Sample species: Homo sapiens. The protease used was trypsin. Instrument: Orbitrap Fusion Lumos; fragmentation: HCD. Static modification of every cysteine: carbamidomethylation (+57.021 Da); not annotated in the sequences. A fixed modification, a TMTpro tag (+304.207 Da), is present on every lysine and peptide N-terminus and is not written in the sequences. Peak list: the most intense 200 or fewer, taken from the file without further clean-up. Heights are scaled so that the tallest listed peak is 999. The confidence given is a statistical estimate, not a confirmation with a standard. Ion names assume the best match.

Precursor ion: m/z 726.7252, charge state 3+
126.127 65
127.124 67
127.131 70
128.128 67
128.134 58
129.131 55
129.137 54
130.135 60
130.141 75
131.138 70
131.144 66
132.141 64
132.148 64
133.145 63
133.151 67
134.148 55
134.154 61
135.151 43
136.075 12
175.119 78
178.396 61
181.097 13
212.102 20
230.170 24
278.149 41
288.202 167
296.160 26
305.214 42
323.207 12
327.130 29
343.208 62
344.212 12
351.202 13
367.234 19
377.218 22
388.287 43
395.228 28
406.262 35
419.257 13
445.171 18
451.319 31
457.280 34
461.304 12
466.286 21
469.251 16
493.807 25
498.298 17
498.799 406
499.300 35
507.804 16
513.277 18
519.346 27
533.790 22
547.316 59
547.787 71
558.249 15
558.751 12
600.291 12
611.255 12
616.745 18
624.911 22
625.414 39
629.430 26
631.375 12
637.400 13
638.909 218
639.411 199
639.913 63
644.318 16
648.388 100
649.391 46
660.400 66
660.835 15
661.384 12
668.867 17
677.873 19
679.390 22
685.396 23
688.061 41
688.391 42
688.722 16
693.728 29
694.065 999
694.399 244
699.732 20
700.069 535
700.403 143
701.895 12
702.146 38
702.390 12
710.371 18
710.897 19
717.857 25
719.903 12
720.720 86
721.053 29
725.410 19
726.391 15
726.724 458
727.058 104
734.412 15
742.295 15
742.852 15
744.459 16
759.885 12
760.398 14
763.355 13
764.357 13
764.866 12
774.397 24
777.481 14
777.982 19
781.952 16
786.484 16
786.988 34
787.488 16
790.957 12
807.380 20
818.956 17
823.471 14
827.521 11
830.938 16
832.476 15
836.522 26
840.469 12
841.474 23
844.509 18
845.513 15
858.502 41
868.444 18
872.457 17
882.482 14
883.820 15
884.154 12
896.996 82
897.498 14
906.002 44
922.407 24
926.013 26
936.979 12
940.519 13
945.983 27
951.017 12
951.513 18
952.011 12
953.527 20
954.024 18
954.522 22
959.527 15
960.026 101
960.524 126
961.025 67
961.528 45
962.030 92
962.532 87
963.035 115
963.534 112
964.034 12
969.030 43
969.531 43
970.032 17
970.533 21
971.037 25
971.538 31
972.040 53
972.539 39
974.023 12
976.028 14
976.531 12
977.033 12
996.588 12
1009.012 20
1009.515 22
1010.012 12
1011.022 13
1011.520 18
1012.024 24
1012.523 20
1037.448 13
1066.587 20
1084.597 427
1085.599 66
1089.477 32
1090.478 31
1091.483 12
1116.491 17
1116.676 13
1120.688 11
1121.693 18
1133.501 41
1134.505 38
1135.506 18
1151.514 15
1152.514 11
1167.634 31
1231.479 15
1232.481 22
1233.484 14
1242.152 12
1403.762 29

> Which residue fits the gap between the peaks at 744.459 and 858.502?
The match is asparagine (N): gap 114.043, residue mass 114.043.

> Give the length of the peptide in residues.
15 residues.

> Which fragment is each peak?
ion	m/z
y1+	175.12
y2+	288.20
y5+	631.38
y6+	744.46
y7+	858.50
y9+	1084.60
y12++	759.89
b1+	419.26
b2+	547.32
b3+	660.40
b5++	457.28
b6++	547.79
b8++	660.84
b9++	717.86
b10++	774.40
b11++	830.94
b13++	945.98
y7-NH3+	841.47
y9-H2O+	1066.59
y10-H3PO4+	1167.63
y12-H3PO4++	710.90
b6-H3PO4+	996.59
b6-H3PO4++	498.80
b9-H3PO4++	668.87
b11-H3PO4++	781.95
b12-H3PO4++	832.48
b12-H2O++	872.46
b13-H3PO4++	897.00
b13-H2O++	936.98
prec-H3PO4+++	694.07
prec-H2O+++	720.72
prec+++	726.72
intact tag	305.21
tag reporter	126.13
tag reporter	127.12
tag reporter	127.13
tag reporter	128.13
tag reporter	128.13
tag reporter	129.13
tag reporter	129.14
tag reporter	130.14
tag reporter	130.14
tag reporter	131.14
tag reporter	131.14
tag reporter	132.14
tag reporter	132.15
tag reporter	133.15
tag reporter	133.15
tag reporter	134.15
tag reporter	134.15
tag reporter	135.15
b6-H3PO4++ 13C	499.30
prec-H3PO4+++ 13C	694.40
prec-H2O+++ 13C	721.05
prec+++ 13C	727.06
b13-H3PO4++ 13C	897.50
y9+ 13C	1085.60

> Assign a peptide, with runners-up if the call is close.
NQIPRT[+79.9663]PENLITEIR
Assignment confidence: confident, 99%

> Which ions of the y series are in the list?
y1, y2, y5, y6, y7, y9 and y12.

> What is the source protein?
HAUS augmin-like complex subunit 6 (HAUS6, Q7Z4H7), residues 579 to 593.

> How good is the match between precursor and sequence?
The m/z calculates to 726.7250, so the error is +0.3 ppm.